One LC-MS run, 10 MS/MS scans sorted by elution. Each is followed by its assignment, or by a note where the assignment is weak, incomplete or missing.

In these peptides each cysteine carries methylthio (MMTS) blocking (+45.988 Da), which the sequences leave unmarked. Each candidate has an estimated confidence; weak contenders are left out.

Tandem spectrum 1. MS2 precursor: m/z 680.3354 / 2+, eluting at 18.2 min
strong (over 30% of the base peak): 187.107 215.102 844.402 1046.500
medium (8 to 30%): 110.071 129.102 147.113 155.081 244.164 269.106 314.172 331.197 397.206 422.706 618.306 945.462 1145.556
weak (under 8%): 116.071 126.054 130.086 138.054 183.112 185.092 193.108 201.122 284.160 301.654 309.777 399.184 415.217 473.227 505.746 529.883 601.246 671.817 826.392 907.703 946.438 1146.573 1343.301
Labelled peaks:
mz,ion
215.102,b2
187.107,a2
1145.556,y10
129.102,y1-H2O
244.164,y2
147.113,y1
130.086,y1-NH3
671.817,prec-NH3++
Proposed peptides:
- VDSDIDEITQPK (tentative)
Measured neutral mass: 1358.656 Da

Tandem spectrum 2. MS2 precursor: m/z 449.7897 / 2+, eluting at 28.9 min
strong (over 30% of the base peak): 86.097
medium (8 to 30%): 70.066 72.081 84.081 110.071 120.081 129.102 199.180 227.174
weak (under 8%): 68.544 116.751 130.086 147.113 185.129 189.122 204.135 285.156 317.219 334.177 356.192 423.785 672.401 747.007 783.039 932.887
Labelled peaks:
mz,ion
86.097,immonium L/I
199.180,a2
129.102,y1-H2O
84.081,immonium K-NH3
227.174,b2
72.081,immonium V
356.192,int. AVNA
285.156,int. AVN
672.401,y7
317.219,y3
204.135,y2
130.086,y1-NH3
185.129,int. IA
147.113,y1
Proposed peptides:
- IIAVNAIGK (fair)
Measured neutral mass: 897.565 Da

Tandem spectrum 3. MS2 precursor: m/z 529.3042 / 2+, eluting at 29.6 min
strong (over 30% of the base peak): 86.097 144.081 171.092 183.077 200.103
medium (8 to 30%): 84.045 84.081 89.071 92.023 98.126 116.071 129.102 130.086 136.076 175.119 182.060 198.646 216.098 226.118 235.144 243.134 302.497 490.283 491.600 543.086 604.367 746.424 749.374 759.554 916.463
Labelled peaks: none made
Proposed peptides: unknown
Measured neutral mass: 1056.594 Da

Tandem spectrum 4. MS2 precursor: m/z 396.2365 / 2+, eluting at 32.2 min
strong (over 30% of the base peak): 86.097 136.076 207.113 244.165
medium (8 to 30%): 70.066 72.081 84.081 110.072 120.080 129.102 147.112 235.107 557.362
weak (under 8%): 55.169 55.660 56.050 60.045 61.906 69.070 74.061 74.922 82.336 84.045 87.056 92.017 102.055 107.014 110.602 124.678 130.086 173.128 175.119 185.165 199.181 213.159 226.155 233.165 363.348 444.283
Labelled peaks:
mz,ion
86.097,immonium L/I
136.076,immonium Y
244.165,y2
207.113,a2
129.102,y1-H2O
84.081,immonium K-NH3
147.112,y1
70.066,immonium P
235.107,b2
557.362,y5
444.283,y4
226.155,y2-H2O
130.086,y1-NH3
60.045,immonium S
Proposed peptides:
- AYISLPK (fair)
Measured neutral mass: 790.458 Da

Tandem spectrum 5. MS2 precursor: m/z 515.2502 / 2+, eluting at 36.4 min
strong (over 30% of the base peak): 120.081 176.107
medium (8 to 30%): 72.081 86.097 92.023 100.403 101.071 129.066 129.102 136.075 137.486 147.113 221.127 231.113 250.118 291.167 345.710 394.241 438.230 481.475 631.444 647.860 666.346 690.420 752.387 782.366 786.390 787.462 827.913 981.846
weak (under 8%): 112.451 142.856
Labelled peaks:
mz,ion
120.081,immonium F
86.097,immonium L/I
221.127,a2
291.167,y3
231.113,b2-H2O
666.346,y6
129.102,y1-H2O
147.113,y1
438.230,y4
Proposed peptides:
- FTDIDFSGK (fair)
Measured neutral mass: 1028.486 Da

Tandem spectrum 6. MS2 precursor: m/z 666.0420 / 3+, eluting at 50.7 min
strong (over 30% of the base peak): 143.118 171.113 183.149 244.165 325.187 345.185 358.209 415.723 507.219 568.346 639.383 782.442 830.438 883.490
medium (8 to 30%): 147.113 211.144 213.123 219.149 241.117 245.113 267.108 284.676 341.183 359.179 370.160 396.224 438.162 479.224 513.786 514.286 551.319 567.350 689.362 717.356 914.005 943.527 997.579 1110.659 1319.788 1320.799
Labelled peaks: none made
Proposed peptides: unassigned
Measured neutral mass: 1995.104 Da

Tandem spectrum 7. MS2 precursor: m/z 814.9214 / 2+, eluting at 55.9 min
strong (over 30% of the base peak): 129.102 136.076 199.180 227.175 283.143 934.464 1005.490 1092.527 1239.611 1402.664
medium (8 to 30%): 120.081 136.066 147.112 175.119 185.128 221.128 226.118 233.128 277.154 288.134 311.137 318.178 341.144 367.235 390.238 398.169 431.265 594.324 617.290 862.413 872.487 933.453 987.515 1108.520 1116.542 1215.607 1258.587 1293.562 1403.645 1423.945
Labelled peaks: none made
Proposed peptides: unknown
Measured neutral mass: 1627.828 Da

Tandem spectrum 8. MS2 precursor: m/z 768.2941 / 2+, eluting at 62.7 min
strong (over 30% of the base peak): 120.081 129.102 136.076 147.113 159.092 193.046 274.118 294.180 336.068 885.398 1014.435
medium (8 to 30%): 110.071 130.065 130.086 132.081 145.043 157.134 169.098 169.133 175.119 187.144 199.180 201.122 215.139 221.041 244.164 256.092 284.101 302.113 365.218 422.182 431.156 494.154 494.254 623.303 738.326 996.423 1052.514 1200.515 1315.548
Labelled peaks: none made
Proposed peptides: no confident match
Measured neutral mass: 1534.574 Da

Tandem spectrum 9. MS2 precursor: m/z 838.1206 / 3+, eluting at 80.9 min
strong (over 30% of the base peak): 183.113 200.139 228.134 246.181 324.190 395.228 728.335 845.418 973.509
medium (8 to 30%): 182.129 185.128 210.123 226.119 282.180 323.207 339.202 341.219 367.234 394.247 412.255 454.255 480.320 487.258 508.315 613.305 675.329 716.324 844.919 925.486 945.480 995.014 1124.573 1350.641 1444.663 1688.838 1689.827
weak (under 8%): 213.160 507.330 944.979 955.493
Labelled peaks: none made
Proposed peptides: no confident match
Measured neutral mass: 2511.340 Da

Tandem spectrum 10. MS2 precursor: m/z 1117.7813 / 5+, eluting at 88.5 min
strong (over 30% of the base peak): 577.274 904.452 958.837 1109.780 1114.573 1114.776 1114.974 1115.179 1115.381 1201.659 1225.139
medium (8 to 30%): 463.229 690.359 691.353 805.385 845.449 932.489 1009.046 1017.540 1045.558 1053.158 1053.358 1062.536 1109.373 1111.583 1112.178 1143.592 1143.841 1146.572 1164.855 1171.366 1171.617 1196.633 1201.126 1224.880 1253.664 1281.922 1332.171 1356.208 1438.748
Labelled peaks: none made
Proposed peptides: unassigned
Measured neutral mass: 5583.870 Da

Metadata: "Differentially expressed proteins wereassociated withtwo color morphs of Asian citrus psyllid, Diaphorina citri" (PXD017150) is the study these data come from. Sample from Diaphorina citri. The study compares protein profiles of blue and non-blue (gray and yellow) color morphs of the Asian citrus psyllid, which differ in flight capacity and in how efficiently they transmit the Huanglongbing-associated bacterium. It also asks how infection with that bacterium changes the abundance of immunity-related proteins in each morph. Digest: trypsin. Tandem mass spectra were obtained on Q Exactive.